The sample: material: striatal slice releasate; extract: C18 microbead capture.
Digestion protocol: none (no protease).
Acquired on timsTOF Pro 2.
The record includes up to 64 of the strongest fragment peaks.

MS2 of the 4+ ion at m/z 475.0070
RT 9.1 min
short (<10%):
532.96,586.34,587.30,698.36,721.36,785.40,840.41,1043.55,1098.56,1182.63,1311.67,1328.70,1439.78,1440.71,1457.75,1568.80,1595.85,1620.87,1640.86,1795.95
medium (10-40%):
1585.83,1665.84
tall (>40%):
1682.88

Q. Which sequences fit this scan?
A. TIPKEERAEKEARRPS
Assignment confidence: firm
Other contenders: none in contention

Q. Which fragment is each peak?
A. 586.34 y5, 698.36 b6, 1043.55 y9, 1182.63 b10, 1311.67 b11, 1328.70 y11, 1440.71 y12-NH3, 1457.75 y12, 1568.80 y13-NH3, 1585.83 y13, 1665.84 y14-NH3, 1682.88 y14, 1795.95 y15